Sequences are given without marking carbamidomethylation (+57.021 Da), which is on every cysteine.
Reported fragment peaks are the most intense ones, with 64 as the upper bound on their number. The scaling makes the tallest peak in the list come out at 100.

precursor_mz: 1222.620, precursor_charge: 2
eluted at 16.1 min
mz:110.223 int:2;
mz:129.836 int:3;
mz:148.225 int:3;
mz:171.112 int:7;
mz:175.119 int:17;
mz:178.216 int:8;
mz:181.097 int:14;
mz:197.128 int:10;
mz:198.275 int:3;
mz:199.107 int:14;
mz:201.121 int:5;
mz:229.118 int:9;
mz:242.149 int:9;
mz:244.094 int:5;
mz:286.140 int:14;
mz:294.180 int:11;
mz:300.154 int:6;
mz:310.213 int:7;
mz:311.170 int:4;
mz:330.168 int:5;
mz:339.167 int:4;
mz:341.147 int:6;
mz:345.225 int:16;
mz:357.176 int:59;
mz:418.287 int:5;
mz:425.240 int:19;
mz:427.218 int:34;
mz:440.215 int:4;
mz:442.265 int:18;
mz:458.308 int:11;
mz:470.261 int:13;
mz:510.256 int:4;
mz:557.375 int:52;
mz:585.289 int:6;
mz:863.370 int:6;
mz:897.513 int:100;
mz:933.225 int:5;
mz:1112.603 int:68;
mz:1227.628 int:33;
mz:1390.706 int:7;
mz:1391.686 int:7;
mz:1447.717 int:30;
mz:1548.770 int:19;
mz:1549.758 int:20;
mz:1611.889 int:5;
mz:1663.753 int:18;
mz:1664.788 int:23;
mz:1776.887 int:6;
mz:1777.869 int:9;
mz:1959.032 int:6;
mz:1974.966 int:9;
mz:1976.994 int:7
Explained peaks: y1 +R = 175.12, y3 +GI = 345.23, y4 +L = 458.31, y5 +V = 557.38, y8 +PQD = 897.51, y10 +SQ = 1112.60, y11 +D = 1227.63, y12 +Y = 1390.71, y13 +G = 1447.72, y14 +T = 1548.77, y16 +ID = 1776.89, y18 +PT = 1974.97, b3 +AGL = 242.15, b4 +D = 357.18, b5 +L = 470.26, b4-H2O = 339.17, a5 = 442.27, GL internal = 171.11, PT-H2O internal = 181.10, PT internal = 199.11, LD-CO internal = 201.12, LD internal = 229.12, QD internal = 244.09, GLD internal = 286.14, PQD internal = 341.15, DLPT internal = 427.22, PQDV internal = 440.22, PTIDTG internal = 585.29
Top hit: AGLDLPTIDTGYDSQPQDVLGIR (very high)
Elemental formula: C106H170N28O38
Intensity explained: 75%
Cleavages seen: 14 of 22
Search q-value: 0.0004
Precursor neutral mass: 2443.225 Da
Order taken from the database: A1-L3, P6-T7, I8-D9, S14-Q15, P16-D18, G21-I22

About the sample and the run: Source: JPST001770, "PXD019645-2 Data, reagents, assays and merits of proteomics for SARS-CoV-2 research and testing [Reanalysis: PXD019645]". Protein digestion was performed with trypsin. MS/MS acquired on Orbitrap Fusion Lumos.